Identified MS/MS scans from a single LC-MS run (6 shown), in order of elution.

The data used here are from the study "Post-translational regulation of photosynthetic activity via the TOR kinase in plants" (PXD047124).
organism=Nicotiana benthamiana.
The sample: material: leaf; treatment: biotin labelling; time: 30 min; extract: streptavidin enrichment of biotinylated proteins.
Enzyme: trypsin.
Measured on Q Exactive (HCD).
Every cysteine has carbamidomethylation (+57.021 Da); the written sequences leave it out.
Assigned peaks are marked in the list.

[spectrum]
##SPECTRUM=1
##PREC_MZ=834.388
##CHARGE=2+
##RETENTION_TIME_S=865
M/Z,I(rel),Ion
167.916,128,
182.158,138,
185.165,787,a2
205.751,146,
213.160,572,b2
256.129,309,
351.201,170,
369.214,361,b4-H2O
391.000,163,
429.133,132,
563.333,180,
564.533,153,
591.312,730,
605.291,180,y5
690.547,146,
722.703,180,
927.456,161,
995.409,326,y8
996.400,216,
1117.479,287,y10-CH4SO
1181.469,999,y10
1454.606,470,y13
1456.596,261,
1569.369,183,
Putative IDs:
- IVSSVGENEM[Oxidation]DSQQK with an M+1 precursor: strong

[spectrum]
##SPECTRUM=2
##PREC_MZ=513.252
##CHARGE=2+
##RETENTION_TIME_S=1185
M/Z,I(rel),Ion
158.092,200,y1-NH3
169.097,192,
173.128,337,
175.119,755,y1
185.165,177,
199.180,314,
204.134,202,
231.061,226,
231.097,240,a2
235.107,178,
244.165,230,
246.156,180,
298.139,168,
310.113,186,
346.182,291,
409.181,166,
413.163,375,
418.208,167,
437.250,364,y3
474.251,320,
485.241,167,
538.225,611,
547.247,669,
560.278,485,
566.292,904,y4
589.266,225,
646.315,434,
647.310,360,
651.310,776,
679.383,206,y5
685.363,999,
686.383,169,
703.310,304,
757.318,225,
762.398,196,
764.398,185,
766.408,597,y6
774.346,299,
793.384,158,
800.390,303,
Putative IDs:
- EESIEYVR with an M+1 precursor: very strong

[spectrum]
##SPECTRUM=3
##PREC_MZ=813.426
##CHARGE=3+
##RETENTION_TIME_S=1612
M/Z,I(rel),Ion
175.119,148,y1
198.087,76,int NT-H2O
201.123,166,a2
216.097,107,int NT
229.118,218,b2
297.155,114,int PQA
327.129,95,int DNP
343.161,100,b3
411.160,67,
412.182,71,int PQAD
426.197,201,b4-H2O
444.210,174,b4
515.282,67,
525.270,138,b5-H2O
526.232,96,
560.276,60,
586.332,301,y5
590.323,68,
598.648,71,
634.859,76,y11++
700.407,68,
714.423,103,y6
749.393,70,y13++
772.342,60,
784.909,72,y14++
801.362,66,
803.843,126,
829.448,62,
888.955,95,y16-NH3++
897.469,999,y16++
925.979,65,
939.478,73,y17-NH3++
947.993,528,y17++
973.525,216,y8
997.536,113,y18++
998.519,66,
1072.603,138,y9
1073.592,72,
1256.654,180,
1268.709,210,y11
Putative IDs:
- VENTVTPQADNPVVCVKPVTNR with an M+1 precursor: very strong

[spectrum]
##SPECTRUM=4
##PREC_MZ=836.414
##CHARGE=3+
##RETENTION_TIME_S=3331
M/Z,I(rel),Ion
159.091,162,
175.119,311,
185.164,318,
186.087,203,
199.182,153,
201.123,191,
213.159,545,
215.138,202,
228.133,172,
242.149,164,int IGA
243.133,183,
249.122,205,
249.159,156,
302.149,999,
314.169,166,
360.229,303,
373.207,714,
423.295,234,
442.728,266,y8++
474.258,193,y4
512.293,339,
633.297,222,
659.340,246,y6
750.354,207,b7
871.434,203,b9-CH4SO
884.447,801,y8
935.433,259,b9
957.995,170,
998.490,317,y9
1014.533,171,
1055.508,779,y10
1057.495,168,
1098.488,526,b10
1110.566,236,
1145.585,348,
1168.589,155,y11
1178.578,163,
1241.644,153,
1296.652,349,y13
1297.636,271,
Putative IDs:
- DGGFM[Oxidation]LLANYIGALGNPQNAKPET: strong

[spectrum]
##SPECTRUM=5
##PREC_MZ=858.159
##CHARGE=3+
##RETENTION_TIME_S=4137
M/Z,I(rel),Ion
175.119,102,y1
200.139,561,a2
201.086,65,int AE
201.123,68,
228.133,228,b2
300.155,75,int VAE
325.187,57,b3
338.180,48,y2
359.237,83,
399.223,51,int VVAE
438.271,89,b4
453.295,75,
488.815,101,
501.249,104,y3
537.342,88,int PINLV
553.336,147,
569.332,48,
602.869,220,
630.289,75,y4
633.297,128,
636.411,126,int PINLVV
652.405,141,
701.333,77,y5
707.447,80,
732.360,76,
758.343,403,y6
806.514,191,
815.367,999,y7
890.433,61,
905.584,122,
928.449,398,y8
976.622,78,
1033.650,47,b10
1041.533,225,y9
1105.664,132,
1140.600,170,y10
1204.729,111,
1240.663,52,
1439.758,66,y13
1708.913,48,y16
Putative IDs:
- NIPINLVVAVVAEVVLLGGAEYYR with an M+1 precursor: strong

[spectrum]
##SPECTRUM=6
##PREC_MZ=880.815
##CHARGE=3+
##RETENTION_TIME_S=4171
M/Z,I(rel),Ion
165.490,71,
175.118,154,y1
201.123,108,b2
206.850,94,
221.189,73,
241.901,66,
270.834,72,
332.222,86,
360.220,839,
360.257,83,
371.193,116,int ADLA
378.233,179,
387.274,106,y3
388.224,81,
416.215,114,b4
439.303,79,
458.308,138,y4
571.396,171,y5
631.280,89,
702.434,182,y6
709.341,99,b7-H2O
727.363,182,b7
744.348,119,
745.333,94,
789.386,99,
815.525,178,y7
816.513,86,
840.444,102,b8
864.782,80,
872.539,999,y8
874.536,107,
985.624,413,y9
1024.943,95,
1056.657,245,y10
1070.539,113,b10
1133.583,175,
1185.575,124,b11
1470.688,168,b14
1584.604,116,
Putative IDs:
- VTNTPDVLTEDVADLAIGLMLAVLR with an M+1 precursor: very strong